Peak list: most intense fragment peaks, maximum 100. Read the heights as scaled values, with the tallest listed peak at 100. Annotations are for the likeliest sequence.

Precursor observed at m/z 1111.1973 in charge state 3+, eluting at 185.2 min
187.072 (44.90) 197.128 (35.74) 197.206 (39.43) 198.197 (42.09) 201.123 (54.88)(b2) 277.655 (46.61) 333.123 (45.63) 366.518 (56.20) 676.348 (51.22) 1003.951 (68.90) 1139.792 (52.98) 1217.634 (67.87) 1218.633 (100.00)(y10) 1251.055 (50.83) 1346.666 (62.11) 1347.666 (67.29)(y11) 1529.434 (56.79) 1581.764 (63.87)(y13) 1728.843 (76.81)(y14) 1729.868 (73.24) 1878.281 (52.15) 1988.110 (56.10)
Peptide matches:
* ISVGEGMVSVGDFSHTFSFEGSVVN(+0.98)LFYYR (prob. 50%)
Observed mass: 3330.570 Da

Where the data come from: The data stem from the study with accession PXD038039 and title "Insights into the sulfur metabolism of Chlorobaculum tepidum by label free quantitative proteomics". The sample was obtained from Chlorobaculum tepidum TLS. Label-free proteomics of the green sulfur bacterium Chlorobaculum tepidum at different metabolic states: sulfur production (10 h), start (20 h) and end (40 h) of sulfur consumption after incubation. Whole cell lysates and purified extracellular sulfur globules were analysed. Recorded for this sample: material: whole cell lysate; time: 40 hours post incubation. Protease used: trypsin. Note that fragmentation was by HCD.